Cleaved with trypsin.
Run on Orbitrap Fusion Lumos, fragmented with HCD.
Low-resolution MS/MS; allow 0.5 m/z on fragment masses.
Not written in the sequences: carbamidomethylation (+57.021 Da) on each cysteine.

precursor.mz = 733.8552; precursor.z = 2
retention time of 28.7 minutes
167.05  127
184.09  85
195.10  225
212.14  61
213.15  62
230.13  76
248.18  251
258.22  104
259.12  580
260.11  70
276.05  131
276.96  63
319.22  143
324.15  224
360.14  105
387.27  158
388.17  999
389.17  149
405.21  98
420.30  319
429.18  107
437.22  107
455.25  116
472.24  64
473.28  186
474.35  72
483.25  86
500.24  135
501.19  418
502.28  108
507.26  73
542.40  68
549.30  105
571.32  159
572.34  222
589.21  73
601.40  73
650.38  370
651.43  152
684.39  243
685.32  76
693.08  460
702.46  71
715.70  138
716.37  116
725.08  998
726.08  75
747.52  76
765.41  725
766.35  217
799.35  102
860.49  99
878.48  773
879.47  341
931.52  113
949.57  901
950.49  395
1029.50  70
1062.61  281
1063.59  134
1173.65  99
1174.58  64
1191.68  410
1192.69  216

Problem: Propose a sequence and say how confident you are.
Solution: {"QM[Oxidation]ELAIDTETATK": "very strong, 99%"}

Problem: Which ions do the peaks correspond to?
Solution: 230.13 y2-18; 248.18 y2 or a2; 258.22 b2-18; 259.12 b2-17; 276.05 b2; 319.22 y3; 387.27 b3-18; 388.17 b3-17; 389.17 b3-17 iso1; 405.21 b3; 420.30 y4; 500.24 b4-18; 501.19 b4-17; 502.28 b4-17 iso1; 549.30 y5; 571.32 b5-18; 572.34 b5-17; 589.21 b5; 650.38 y6; 651.43 y6 iso1; 684.39 b6-18; 702.46 b6; 725.08 parent-18^2; 747.52 y7-18; 765.41 y7; 766.35 y7 iso1; 799.35 b7-18; 860.49 y8-18; 878.48 y8; 879.47 y8 iso1; 931.52 y9-18; 949.57 y9; 950.49 y9 iso1; 1029.50 b9-18; 1062.61 y10; 1063.59 y10 iso1; 1173.65 y11-18; 1191.68 y11; 1192.69 y11 iso1